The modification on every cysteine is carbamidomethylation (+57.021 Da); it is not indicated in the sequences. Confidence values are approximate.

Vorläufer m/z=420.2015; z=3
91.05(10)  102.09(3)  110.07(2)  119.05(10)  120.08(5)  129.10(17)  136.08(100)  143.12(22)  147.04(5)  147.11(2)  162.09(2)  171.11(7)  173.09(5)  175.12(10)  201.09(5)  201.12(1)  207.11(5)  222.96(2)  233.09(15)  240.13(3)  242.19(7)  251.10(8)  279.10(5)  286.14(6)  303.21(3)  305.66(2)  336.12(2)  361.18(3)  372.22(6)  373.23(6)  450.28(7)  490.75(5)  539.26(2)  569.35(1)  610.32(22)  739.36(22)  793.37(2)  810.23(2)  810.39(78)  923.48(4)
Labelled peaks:
m/z 120.08: immonium F
m/z 136.08: immonium Y
m/z 143.12: GI-CO internal
m/z 171.11: GI internal
m/z 173.09: AE-CO internal
m/z 175.12: y1
m/z 201.09: AE internal
m/z 251.10: a2
m/z 279.10: b2
m/z 286.14: DGI internal
m/z 303.21: y2
m/z 305.66: y4++
m/z 336.12: b3
m/z 361.18: y5-H2O++
m/z 450.28: y3
m/z 490.75: y8++
m/z 539.26: y9-H2O++
m/z 610.32: y4
m/z 739.36: y5
m/z 793.37: y6-NH3
m/z 810.39: y6
m/z 923.48: y7
Best candidate: YDGIAECFKR
Confidence: 0.99
Next best: none found
PTMs: only the fixed ones | Chemical formula: C55H83N15O17S | Error: +1.2 ppm | Protein match: ADP/ATP translocase (BJF96_g4084, A0A2J8CXR0) | Taxon: Verticillium dahliae

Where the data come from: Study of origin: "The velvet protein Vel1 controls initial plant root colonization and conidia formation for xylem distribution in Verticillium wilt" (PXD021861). Sample species: Verticillium dahliae JR2. Sample conditions: strain: JR2; material: mycelium; medium: potato dextrose medium; time: 72 h growth; extract: GFP-Trap affinity pull-down. Peptides were generated by digestion with trypsin. Instrument: Q Exactive HF. The software merged each recognised isotope cluster into one peak at charge 1.